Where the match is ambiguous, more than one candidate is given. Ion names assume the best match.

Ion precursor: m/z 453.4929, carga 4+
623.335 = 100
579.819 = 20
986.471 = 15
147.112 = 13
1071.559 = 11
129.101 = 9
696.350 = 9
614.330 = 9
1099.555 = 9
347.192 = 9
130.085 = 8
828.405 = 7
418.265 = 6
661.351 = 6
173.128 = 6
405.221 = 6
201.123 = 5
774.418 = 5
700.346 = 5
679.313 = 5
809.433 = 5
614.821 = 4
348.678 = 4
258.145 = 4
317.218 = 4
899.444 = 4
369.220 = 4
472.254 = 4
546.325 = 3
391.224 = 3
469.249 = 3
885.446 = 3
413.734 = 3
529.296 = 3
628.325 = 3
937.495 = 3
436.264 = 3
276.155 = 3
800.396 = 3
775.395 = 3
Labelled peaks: 147.11 (y(1) +K) | 276.16 (y(2) +E) | 347.19 (y(3) +A) | 661.35 (y(7)) | 775.40 (y(8) +N) | 436.26 (b(4)) | 696.35 (b(6) +ME) | 348.68 (b(6) 2+) | 809.43 (b(7) +I) | 405.22 (b(7) 2+) | 937.50 (b(8) +Q) | 469.25 (b(8) 2+) | 129.10 (y(1)-H2O) | 130.09 (y(1)-NH3) | 258.15 (y(2)-H2O) | 529.30 (y(5)-H2O)
Call: KAHVMEIQVNGGSIAEK
Assignment confidence: 0.99
Calculated mass: 1809.9407 Da; Precursor error: +1.0 ppm; Bond coverage: 9 of 16; Protein's organism: Toxoplasma gondii; Measured neutral mass: 1809.942 Da; Order taken from the database: K1-V4, M5-E6, G11-I14

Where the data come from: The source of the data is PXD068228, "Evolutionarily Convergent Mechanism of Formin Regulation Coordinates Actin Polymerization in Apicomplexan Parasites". The sample under study is from Toxoplasma gondii ME49. Conditions of this sample: strain: ME49; extract: in-gel tryptic digest. Digestion of the proteins employed trypsin. Measured on Orbitrap Eclipse.